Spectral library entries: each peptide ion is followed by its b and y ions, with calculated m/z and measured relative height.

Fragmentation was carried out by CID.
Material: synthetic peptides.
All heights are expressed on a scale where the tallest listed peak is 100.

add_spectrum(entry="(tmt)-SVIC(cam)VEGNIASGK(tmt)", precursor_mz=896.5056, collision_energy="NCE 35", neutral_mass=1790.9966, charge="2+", data=[
    (317.202, 22, "b1"),
    (376.276, 11, "y1"),
    (416.271, 49, "b2"),
    (433.297, 19, "y2"),
    (502.782, 24, "y8++"),
    (520.329, 37, "y3"),
    (529.355, 40, "b3"),
    (591.366, 54, "y4"),
    (688.874, 7, "y11++"),
    (689.385, 78, "b4"),
    (704.450, 20, "y5"),
    (738.408, 2, "y12++"),
    (788.454, 50, "b5"),
    (818.493, 22, "y6"),
    (875.515, 100, "y7"),
    (917.496, 57, "b6"),
    (974.518, 12, "b7"),
    (1004.557, 82, "y8"),
    (1088.561, 29, "b8"),
    (1103.626, 43, "y9"),
    (1201.645, 29, "b9"),
    (1263.656, 62, "y10"),
    (1272.682, 24, "b10"),
    (1359.714, 10, "b11"),
    (1376.740, 34, "y11"),
    (1416.735, 4, "b12"),
    (1475.809, 11, "y12")
])

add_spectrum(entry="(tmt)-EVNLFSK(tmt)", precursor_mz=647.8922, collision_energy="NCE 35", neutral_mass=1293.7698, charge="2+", data=[
    (359.213, 89, "b1"),
    (376.276, 49, "y1"),
    (419.255, 1, "y5++"),
    (458.281, 65, "b2"),
    (463.308, 75, "y2"),
    (468.789, 2, "y6++"),
    (572.324, 74, "b3"),
    (610.376, 99, "y3"),
    (685.408, 72, "b4"),
    (723.460, 48, "y4"),
    (832.477, 60, "b5"),
    (837.503, 100, "y5"),
    (919.509, 34, "b6"),
    (936.572, 96, "y6")
])

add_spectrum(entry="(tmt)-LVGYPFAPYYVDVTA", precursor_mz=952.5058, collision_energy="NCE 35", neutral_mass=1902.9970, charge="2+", data=[
    (343.254, 3, "b1"),
    (405.198, 1, "y4"),
    (442.323, 6, "b2"),
    (499.344, 3, "b3"),
    (504.266, 1, "y5"),
    (662.407, 50, "b4"),
    (667.330, 3, "y6"),
    (906.529, 23, "b6"),
    (927.446, 34, "y8"),
    (977.566, 100, "b7"),
    (998.483, 13, "y9"),
    (1237.682, 14, "b9"),
    (1242.604, 24, "y11"),
    (1400.745, 9, "b10"),
    (1462.689, 3, "y13"),
    (1499.814, 11, "b11"),
    (1561.757, 1, "y14"),
    (1614.841, 6, "b12")
])

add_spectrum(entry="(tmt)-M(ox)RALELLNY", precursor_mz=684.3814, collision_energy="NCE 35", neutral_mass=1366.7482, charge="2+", data=[
    (423.739, 25, "b5++"),
    (480.281, 25, "b6++"),
    (536.823, 75, "b7++"),
    (593.844, 100, "b8++"),
    (651.335, 25, "y5"),
    (1072.639, 25, "b7")
])

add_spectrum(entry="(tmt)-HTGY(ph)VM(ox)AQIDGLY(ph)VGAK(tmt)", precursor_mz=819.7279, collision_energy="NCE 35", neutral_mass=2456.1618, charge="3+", data=[
    (367.229, 2, "b1"),
    (376.276, 43, "y1"),
    (423.720, 3, "y5++"),
    (434.202, 6, "b5++"),
    (447.313, 16, "y2"),
    (468.277, 2, "b2"),
    (480.262, 5, "y6++"),
    (504.334, 72, "y3"),
    (507.720, 10, "b6++"),
    (508.773, 9, "y7++"),
    (525.298, 3, "b3"),
    (543.238, 13, "b7++"),
    (566.286, 6, "y8++"),
    (603.403, 64, "y4"),
    (607.267, 46, "b8++"),
    (622.828, 13, "y9++"),
    (663.809, 44, "b9++"),
    (686.857, 11, "y10++"),
    (721.323, 64, "b10++"),
    (722.376, 18, "y11++"),
    (749.834, 21, "b11++"),
    (768.328, 16, "b4"),
    (795.894, 13, "y12++"),
    (806.376, 25, "b12++"),
    (845.428, 5, "y13++"),
    (846.432, 53, "y5"),
    (867.396, 11, "b5"),
    (927.890, 100, "b13++"),
    (959.516, 9, "y6"),
    (966.943, 4, "y14++"),
    (977.425, 82, "b14++"),
    (995.453, 3, "y15++"),
    (1005.935, 14, "b15++"),
    (1014.432, 10, "b6"),
    (1016.538, 30, "y7"),
    (1041.454, 35, "b16++"),
    (1045.977, 5, "y16++"),
    (1085.469, 12, "b7"),
    (1131.565, 31, "y8"),
    (1213.527, 16, "b8"),
    (1244.649, 8, "y9"),
    (1326.611, 9, "b9"),
    (1441.638, 6, "b10"),
    (1443.745, 3, "y11")
])

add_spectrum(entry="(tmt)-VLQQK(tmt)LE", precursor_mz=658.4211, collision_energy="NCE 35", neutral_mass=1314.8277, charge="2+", data=[
    (329.239, 28, "b1"),
    (442.323, 20, "b2"),
    (494.305, 2, "y6++"),
    (528.352, 78, "b5++"),
    (570.381, 34, "b3"),
    (584.895, 100, "b6++"),
    (618.402, 16, "y3"),
    (698.440, 13, "b4"),
    (746.461, 16, "y4"),
    (874.520, 21, "y5"),
    (987.604, 53, "y6")
])